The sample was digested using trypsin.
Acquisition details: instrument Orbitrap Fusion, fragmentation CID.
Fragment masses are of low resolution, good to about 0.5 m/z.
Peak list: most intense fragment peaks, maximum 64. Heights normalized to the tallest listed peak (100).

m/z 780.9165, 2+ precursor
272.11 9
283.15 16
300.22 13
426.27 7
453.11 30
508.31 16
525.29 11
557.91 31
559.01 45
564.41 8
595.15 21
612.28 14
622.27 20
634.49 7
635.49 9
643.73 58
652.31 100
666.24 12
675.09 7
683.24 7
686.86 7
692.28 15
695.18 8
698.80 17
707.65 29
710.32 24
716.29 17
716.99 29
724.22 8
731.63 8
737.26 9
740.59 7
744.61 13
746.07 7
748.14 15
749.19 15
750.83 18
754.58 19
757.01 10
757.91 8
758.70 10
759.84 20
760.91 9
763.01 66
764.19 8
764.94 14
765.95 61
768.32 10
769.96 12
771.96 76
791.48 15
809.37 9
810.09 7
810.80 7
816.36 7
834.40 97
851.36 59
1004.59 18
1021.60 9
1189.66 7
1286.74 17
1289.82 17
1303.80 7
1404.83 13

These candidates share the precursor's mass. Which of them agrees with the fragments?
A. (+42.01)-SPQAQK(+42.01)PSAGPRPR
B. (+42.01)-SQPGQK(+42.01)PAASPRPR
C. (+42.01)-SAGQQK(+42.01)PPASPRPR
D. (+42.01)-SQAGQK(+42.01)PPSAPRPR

The answer is B.

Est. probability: 99%
Fragment matches:
- y2, 272.11
- y8++, 426.27
- y4-NH3, 508.31
- y4, 525.29
- y5, 612.28
- y12++, 652.31
- y6, 683.24
- b6-H2O, 692.28
- b6, 710.32
- y7, 754.58
- parent-H2O++, 771.96
- y8, 851.36
- y9-NH3, 1004.59
- y9, 1021.60
- y11-NH3, 1189.66
- y12-NH3, 1286.74
- b12, 1289.82
- y12, 1303.80